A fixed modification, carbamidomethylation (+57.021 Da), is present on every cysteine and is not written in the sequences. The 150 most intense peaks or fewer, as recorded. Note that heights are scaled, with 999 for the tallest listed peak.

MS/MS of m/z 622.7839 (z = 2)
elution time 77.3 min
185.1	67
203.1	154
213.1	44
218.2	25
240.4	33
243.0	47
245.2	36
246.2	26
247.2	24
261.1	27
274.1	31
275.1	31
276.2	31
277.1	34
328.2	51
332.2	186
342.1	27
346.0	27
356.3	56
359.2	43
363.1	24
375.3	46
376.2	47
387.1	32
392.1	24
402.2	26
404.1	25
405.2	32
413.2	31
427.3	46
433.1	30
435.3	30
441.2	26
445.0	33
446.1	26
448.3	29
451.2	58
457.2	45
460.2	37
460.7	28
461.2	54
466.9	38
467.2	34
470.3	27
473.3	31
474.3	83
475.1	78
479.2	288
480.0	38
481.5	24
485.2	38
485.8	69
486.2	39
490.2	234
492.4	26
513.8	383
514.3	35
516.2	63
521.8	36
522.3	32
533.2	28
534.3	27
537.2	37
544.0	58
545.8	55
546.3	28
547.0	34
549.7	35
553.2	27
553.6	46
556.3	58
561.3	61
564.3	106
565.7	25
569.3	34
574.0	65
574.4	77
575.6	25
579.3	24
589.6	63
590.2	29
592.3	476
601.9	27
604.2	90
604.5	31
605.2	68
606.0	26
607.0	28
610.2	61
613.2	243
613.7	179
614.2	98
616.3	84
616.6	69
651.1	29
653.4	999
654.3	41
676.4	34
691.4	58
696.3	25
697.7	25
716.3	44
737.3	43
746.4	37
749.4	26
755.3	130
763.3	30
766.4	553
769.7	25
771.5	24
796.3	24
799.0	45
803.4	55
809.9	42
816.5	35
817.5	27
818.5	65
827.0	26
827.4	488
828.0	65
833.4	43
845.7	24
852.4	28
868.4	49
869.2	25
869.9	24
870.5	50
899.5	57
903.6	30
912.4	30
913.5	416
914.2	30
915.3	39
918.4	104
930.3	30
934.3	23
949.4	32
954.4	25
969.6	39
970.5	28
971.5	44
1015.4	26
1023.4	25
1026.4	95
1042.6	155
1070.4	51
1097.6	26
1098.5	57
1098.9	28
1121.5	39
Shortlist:
#1 SDEFIYDVEK, firm, 99%
Matched intensity: 42%
Source protein: GUN4-like domain-containing protein (AB1Y20_009317, A0AB34K149)
Residues: 161-170
Precursor neutral mass: 1243.553 Da
Residues the ladder does not order: S1-D2
Identified fragments:
b2-H2O	185.1
b2	203.1
y2	276.2
b3	332.2
y3	375.3
a4	451.2
b4-H2O	461.2
b4	479.2
b4 isotope	480.0
y4	490.2
a5	564.3
b5	592.3
prec-H2O^2+	613.7
y5	653.4
y5 isotope	654.3
b6-H2O	737.3
b6	755.3
y6	766.4
b7-H2O	852.4
y7	913.5
y8	1042.6
b9	1098.5

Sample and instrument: Sample species: Prymnesium parvum. Conditions of this sample: strain: 12B1; material: lyophilized cell pellet; extract: tryptic peptides (urea/SDS lysate). Enzyme used for proteolysis: trypsin. Peptides were fragmented with CID and the spectra were recorded on Orbitrap Fusion. Fragment tolerance: 0.5 m/z.